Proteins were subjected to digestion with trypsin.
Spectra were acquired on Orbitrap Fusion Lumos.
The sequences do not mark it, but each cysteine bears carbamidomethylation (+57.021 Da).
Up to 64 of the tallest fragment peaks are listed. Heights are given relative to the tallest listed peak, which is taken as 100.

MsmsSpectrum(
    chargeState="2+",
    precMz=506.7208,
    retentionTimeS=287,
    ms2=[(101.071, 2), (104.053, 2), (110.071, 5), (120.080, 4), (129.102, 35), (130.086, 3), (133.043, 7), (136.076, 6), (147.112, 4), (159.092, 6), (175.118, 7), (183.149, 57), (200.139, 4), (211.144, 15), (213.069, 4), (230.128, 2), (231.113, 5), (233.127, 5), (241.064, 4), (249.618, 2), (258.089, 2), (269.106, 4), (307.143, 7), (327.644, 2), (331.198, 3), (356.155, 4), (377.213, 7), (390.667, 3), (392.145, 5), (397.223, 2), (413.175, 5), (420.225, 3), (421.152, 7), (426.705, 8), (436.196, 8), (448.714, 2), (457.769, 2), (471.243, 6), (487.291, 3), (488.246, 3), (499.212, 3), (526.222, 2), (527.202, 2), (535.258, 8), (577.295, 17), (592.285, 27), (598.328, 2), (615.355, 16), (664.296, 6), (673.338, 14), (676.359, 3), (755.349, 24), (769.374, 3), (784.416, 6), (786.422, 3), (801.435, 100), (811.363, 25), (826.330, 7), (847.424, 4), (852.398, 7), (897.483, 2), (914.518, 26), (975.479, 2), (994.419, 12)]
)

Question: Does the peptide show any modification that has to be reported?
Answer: None.

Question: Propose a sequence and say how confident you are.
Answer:
* CPYGVTCR (prob. 99%)

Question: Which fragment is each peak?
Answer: a1 (133.043), imm(Y) (136.076), y1 (175.118), b2 (258.089), b3 (421.152), y7++ (426.705), y3 (436.196), y4 (535.258), y5 (592.285), y6 (755.349), y7 (852.398)